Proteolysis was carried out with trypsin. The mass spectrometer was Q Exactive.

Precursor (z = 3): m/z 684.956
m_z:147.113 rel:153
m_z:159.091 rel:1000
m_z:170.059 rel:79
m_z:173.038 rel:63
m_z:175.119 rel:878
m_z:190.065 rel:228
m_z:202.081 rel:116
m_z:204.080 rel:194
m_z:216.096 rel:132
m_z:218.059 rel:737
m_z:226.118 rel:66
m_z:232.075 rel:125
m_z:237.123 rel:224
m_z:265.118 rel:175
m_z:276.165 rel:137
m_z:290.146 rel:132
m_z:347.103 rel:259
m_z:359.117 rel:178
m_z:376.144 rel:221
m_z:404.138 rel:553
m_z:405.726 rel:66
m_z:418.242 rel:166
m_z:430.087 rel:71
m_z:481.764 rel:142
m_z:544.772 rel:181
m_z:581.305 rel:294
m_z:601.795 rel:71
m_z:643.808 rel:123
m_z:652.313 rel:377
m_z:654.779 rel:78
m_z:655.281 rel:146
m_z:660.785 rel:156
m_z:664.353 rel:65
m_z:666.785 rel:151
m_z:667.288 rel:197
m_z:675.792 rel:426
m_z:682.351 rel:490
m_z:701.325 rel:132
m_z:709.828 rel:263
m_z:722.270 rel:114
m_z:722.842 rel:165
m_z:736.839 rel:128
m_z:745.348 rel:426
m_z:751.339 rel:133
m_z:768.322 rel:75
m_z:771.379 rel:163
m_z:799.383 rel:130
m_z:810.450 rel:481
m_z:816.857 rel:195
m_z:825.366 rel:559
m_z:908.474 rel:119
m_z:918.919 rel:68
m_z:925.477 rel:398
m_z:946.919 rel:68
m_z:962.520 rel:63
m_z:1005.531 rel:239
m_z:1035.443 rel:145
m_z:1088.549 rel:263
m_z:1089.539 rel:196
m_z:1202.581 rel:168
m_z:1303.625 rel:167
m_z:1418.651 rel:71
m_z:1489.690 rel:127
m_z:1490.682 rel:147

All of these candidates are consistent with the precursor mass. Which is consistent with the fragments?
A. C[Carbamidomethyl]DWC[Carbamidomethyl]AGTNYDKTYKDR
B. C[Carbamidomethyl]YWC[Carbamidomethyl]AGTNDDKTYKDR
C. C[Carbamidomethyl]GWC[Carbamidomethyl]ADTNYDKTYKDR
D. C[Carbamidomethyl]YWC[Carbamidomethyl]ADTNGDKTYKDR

C, namely C[Carbamidomethyl]GWC[Carbamidomethyl]ADTNYDKTYKDR. b and y ion matches: 15 for A, 9 for B, 22 for C and 9 for D.

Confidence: 99%
Peaks accounted for: 159.091 imm(W); 175.119 y1; 218.059 b2; 825.366 y13++; 404.138 b3; 682.351 y5; 810.450 y6; 745.348 y12++; 925.477 y7; 652.313 y10++; 581.305 y4; 709.828 y11++; 1088.549 y8; 347.103 int. C[Carbamidomethyl]AD; 190.065 a2; 237.123 int. TY-CO; 376.144 a3; 816.857 y13-NH3++; 204.080 int. C[Carbamidomethyl]A-CO; 544.772 y8++; 265.118 int. TY; 1202.581 y9; 1303.625 y10; 418.242 y3; 1490.682 y12 M+1; 701.325 y11-NH3++; 216.096 int. TN; 290.146 y2; 736.839 y12-NH3++; 1489.690 y12; 232.075 int. C[Carbamidomethyl]A; 643.808 y10-NH3++; 601.795 y9++; 1418.651 y11; 946.919 y15++; 405.726 y6++